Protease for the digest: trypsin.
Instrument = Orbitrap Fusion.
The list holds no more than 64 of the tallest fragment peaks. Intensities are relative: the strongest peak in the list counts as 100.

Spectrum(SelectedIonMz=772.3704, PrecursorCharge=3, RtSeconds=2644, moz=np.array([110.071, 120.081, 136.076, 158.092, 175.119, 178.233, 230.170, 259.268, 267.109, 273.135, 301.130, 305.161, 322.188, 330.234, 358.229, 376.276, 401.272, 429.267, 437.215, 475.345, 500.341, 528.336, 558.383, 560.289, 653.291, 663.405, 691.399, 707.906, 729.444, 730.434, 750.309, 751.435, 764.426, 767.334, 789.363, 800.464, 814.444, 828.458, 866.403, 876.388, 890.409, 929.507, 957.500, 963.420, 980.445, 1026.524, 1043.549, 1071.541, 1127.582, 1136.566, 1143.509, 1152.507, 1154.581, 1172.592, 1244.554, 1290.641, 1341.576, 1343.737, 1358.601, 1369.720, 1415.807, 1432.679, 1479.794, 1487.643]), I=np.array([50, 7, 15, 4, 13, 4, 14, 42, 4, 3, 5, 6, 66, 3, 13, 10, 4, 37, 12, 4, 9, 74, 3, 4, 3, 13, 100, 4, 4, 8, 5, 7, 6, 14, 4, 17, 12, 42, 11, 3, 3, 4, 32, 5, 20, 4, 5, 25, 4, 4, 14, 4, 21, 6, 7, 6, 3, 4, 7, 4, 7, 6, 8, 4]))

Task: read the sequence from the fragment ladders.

With a charge of 3+, the precursor at m/z 772.3704 amounts to 2314.089 Da as a neutral molecule.

y ions: C-terminus first, starting mass water plus a proton (19.018):
y1 175.119: +156.101 = R
y2 322.188: +147.069 = F
y3 437.215: +115.027 = D
y5 653.291: +216.076 = a gap that could be D + T, or E + S
y6 767.334: +114.043 = N
y7 866.403: +99.069 = V
y8 980.445: +114.042 = N
y9 1143.509: +163.064 = Y
y10 1244.554: +101.045 = T
y11 1358.601: +114.047 = N
y12 1487.643: +129.042 = E
From the last y ion up to MH+: 827.45 = a stretch of undetermined residues

b ladder from the N-terminus, baseline proton = 1.007:
b1 358.229: +357.222 = Q with the terminal +229.16
b2 429.267: +71.038 = A
b3 528.336: +99.069 = V
b4 691.399: +163.063 = Y
b5 828.458: +137.059 = H
b6 957.500: +129.042 = E
b7 1071.541: +114.041 = N
b8 1172.592: +101.051 = T

Together the steps give [+229.1629]-QAVYHENTYNVN<gap 216.076>DFR, with each open stretch written as its mass.

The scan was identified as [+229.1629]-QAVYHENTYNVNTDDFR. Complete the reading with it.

216.076 Da is TD, whose residues add up to 216.075.
Peptide mass: 2314.082 Da (calculated).

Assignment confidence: high, 99%
Peak assignments: {"175.119": "y_1", "322.188": "y_2", "437.215": "y_3", "653.291": "y_5", "767.334": "y_6", "866.403": "y_7", "980.445": "y_8", "1143.509": "y_9", "1244.554": "y_10", "1358.601": "y_11", "1487.643": "y_12", "358.229": "b_1", "429.267": "b_2", "528.336": "b_3", "691.399": "b_4", "828.458": "b_5", "957.500": "b_6", "1071.541": "b_7", "1172.592": "b_8", "158.092": "y_1-NH3", "305.161": "y_2-NH3", "750.309": "y_6-NH3", "963.420": "y_8-NH3", "1341.576": "y_11-NH3", "1154.581": "b_8-H2O", "1432.679": "b_10-NH3", "330.234": "a_1", "401.272": "a_2", "500.341": "a_3", "663.405": "a_4", "800.464": "a_5", "929.507": "a_6", "1043.549": "a_7", "267.109": "internal HE", "273.135": "internal YH-CO", "301.130": "internal YH", "110.071": "immonium H", "120.081": "immonium F", "136.076": "immonium Y", "230.170": "whole tag"}